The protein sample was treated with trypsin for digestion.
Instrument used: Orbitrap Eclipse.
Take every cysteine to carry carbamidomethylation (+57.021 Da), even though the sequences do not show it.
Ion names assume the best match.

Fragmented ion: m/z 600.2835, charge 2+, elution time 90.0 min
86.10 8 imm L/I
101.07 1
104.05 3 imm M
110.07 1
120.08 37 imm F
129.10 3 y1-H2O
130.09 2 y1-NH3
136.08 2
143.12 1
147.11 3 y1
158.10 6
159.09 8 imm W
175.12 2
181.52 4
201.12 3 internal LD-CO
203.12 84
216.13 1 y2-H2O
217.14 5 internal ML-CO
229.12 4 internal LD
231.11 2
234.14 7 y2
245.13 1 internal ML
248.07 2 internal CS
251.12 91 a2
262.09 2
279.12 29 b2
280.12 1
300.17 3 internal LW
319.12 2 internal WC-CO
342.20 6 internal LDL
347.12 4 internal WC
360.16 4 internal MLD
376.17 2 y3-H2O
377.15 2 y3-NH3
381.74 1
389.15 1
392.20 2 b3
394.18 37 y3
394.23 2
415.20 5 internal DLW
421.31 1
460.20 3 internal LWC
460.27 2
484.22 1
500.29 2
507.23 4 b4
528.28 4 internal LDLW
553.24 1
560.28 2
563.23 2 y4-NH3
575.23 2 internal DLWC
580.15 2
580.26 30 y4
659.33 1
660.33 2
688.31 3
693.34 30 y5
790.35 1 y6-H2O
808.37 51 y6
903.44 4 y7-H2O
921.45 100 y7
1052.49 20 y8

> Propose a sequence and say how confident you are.
FMLDLWCSK
Certainty: almost certain
Alternative assignments: none close

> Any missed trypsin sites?
It has none.

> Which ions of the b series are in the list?
b2, b3 and b4.